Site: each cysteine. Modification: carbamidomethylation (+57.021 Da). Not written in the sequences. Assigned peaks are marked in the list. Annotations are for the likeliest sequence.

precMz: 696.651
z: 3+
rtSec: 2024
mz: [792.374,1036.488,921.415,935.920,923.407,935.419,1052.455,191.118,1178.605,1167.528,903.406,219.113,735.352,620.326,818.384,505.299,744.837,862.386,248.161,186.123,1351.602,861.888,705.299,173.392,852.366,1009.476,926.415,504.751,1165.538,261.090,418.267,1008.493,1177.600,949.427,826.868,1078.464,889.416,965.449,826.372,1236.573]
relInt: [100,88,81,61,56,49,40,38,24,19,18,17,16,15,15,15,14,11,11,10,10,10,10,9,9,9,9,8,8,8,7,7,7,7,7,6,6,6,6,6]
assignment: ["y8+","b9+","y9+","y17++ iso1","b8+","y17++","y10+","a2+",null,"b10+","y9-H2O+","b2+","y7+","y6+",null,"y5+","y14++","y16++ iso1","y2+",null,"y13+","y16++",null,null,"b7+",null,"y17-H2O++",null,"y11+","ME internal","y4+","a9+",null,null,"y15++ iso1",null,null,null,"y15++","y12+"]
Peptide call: AFFAYHDALMEGDDSGLTK
Reliability: very strong
Elemental formula: C93H134N22O31S
Calculated mass: 2086.9306 Da
Matched intensity: 86%
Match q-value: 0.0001
Observed mass: 2086.931 Da
Order not fixed by the main ion series: A1-F2, G16-L17, T18-K19

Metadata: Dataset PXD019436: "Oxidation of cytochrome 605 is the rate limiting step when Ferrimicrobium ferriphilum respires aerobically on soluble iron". The sample derives from Ferrimicrobium acidiphilum DSM 19497. Recorded for this sample: run type: fraction series; strain: DSM 19497; material: cells; fraction: basic reverse phase fraction 10. The digestion used trypsin. Fragmentation was carried out by HCD, with Orbitrap Fusion as the instrument.